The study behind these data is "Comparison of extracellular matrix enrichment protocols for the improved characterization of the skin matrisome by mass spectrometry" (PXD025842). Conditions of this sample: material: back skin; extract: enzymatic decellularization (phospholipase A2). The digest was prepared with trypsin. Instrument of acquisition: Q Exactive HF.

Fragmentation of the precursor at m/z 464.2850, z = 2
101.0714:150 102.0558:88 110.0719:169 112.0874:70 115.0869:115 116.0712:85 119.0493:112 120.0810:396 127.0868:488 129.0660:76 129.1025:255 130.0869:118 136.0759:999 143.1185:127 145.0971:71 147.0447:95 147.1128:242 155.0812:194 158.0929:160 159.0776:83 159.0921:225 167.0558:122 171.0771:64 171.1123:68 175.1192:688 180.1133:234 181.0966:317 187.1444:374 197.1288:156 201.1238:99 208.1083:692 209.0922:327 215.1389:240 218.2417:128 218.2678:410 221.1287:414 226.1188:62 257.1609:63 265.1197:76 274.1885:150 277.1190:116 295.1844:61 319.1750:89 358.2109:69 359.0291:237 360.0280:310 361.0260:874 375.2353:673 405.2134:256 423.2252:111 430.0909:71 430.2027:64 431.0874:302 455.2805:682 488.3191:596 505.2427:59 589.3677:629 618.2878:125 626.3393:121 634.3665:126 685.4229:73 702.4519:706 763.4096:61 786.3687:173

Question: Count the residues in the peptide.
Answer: 8 residues.

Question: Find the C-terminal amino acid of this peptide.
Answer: Arginine, R.

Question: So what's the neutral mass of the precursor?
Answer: 926.555 Da, obtained as 2 × (m/z − 1.00728).

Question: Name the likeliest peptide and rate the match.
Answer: QPLTITVR
Conf.: almost certain
Alternatives: n/a

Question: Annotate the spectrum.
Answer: 702.4519 is y6 | 208.1083 is b2-18 | 175.1192 is y1 | 455.2805 is parent-18(2+) | 375.2353 is y3 | 589.3677 is y5 | 488.3191 is y4 | 209.0922 is b2-17 | 158.0929 is y1-17 | 101.0714 is a1 | 274.1885 is y2 | 423.2252 is b4-17 | 685.4229 is y6-17 | 112.0874 is imm(R-17) | 358.2109 is y3-17 | 257.1609 is y2-17 | 226.1188 is b2 | 295.1844 is y5(2+)

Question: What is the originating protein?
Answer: Complement C3 (C3, P01027), residues 418 to 425.

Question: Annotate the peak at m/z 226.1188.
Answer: It is b2 at m/z 226.1188: the first 2 residues (QP), charge 1+.

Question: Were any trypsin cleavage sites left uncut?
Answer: No missed sites.

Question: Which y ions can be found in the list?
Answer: y1, y2, y3, y4, y5 and y6.